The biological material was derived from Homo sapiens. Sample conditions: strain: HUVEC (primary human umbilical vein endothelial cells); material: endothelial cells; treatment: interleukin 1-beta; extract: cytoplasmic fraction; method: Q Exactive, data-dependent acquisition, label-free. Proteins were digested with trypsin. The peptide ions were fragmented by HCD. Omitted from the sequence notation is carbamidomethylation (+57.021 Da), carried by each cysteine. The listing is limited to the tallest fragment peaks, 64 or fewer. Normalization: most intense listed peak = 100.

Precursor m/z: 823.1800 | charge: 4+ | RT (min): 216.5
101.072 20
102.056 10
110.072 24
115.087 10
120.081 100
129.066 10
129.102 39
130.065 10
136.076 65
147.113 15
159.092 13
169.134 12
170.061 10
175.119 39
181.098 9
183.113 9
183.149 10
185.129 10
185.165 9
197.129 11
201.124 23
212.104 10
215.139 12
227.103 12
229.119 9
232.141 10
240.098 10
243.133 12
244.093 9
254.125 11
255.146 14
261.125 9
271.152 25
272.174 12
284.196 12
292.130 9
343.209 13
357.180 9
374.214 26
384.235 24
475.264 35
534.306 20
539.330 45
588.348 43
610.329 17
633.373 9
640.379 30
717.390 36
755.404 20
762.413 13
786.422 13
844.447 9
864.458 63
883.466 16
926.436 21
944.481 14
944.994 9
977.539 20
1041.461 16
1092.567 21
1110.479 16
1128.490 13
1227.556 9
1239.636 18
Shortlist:
#1 KLGLLFFPYLHQDWEVQYQQDTPVAPR with an M+1 precursor - high, 90%
Monoisotopic mass: 3287.6768 Da
Matched intensity: 39%
Bond coverage: 7 of 26
Protein match: Protein YIF1B (YIF1B, Q5BJH7)
Organism: Homo sapiens
Fragment matches:
| m/z | ion |
|---|---|
| 175.119 | y1 |
| 272.174 | y2 |
| 343.209 | y3 |
| 539.330 | y5 |
| 640.379 | y6 |
| 755.404 | y7 |
| 883.466 | y8 |
| 255.146 | y2-NH3 |
| 588.348 | b10-NH3++ |
| 284.196 | internal LGL |
| 357.180 | internal EVQ |
| 101.072 | imm(Q) |
| 102.056 | imm(E) |
| 110.072 | imm(H) |
| 120.081 | imm(F) |
| 136.076 | imm(Y) |
| 159.092 | imm(W) |